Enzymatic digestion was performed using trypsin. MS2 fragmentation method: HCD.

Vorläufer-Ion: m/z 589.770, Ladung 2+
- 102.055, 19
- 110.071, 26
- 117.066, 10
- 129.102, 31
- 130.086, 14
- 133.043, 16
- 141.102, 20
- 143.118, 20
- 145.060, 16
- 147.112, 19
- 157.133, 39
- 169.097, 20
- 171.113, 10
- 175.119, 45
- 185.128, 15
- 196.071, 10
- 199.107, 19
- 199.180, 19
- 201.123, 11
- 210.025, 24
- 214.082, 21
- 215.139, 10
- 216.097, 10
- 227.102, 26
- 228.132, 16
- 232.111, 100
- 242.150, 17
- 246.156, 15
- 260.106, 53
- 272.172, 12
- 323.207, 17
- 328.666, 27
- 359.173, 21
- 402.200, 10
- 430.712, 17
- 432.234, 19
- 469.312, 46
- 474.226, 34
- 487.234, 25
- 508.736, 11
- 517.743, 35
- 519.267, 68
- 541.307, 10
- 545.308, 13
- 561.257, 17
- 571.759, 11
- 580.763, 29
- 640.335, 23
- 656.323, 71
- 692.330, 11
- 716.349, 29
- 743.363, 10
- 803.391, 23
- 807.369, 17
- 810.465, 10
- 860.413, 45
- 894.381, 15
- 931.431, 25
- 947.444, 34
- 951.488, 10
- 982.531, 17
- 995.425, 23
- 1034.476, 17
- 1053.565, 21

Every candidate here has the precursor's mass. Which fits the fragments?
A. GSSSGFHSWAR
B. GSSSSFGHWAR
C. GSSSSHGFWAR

The answer is A, GSSSGFHSWAR. b and y ions matched: 16 for A, 11 for B and 11 for C.

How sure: 99%
Fragment ions: 110.071 is imm(H), 117.066 is a2, 145.060 is b2, 175.119 is y1, 214.082 is b3-H2O, 246.156 is y2, 328.666 is y5(2+), 402.200 is y6(2+), 430.712 is y7(2+), 432.234 is y3, 474.226 is y8(2+), 508.736 is y9-H2O(2+), 517.743 is y9(2+), 519.267 is y4, 561.257 is y10(2+), 580.763 is prec-H2O(2+), 656.323 is y5, 803.391 is y6, 860.413 is y7, 947.444 is y8, 1034.476 is y9